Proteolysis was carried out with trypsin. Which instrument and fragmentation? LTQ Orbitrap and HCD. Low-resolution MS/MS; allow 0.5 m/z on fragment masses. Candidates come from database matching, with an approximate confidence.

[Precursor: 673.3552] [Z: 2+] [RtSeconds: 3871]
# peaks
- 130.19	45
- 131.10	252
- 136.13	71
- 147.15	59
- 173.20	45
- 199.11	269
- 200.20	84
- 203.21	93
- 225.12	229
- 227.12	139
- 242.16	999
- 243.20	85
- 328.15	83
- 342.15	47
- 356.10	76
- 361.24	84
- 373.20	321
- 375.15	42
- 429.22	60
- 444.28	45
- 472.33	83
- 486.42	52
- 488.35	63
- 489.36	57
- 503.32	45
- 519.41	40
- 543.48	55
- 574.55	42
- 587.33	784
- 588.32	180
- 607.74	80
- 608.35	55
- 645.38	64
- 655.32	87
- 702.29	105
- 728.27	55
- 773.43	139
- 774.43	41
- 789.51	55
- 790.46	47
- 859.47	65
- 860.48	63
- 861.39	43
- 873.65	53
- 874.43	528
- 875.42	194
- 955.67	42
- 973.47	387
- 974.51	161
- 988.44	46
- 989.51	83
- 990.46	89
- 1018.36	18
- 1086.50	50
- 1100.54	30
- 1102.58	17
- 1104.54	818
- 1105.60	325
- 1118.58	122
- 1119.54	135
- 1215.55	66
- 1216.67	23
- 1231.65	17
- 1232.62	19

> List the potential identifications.
1. LQMVTADPETIK - 0.99

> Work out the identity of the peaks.
  147.15 y1
  225.12 b2-NH3
  242.16 b2
  356.10 b3-NH3
  361.24 y3
  373.20 b3
  444.28 a4
  472.33 b4
  587.33 y5
  588.32 y5 isotope
  702.29 y6
  773.43 y7
  774.43 y7 isotope
  874.43 y8
  875.42 y8 isotope
  973.47 y9
  974.51 y9 isotope
  1104.54 y10
  1105.60 y10 isotope
  1215.55 y11-NH3
  1216.67 y11-NH3 isotope
  1232.62 y11